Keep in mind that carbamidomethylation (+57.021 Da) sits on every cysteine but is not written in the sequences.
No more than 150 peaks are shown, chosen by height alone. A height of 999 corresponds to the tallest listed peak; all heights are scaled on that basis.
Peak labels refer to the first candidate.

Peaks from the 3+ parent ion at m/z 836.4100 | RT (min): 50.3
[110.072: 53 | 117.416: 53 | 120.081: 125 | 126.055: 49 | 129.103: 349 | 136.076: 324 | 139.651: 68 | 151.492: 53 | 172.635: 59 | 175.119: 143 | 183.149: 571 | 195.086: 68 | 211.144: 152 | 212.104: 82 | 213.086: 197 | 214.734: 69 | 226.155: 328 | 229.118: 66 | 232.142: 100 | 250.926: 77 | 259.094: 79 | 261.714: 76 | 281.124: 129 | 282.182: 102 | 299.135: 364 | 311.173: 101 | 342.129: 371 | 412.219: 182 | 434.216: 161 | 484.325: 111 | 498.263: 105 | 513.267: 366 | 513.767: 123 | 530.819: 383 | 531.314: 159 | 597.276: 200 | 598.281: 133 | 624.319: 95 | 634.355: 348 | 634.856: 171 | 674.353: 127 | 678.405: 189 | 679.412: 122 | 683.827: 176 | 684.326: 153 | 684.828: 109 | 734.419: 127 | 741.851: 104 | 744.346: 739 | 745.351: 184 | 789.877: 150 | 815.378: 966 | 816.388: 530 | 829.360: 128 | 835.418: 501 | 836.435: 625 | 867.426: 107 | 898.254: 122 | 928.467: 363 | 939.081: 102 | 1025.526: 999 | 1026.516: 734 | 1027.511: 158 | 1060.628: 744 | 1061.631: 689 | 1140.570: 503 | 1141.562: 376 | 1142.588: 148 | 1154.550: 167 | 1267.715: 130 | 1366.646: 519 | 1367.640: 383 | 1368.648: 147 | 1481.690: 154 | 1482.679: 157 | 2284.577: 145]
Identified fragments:
- 120.081: imm F
- 136.076: imm Y
- 175.119: y1
- 183.149: int. PI-CO
- 211.144: int. PI
- 212.104: int. NP
- 213.086: int. PD
- 226.155: b2
- 232.142: y2
- 281.124: int. PSN-H2O
- 282.182: int. PIA
- 299.135: int. PSN
- 311.173: b6++
- 342.129: int. EPD
- 412.219: int. SNPI
- 434.216: y4
- 513.267: y9++
- 513.767: y9++ 13C
- 597.276: y5
- 598.281: y5 13C
- 683.827: y12++
- 684.326: y12++ 13C
- 684.828: y12++ 13C2
- 734.419: b7
- 744.346: y6
- 745.351: y6 13C
- 789.877: b14++
- 815.378: y7
- 816.388: y7 13C
- 928.467: y8
- 1025.526: y9
- 1140.570: b10
- 1154.550: y10
- 1366.646: y12
- 1367.640: y12 13C
- 1368.648: y12 13C2
- 1481.690: b13
What it could be:
1) PKPSNPIYNEPDEPIAFYAMGR picked at isotope +1 (prob. 90%)
Modified residues: none | Monoisotopic mass: 2505.1998 Da | Backbone bonds with an ion: 13 of 21 | Taxon: Homo sapiens | Measured neutral mass: 2506.208 Da (M+1 peak) | Residues whose order the peaks leave open: P1-K2, P3-P6, Y8-E10, P11-D12, A19-M20

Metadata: Species of origin: Homo sapiens. For digestion, trypsin was used. Fragmentation used: HCD.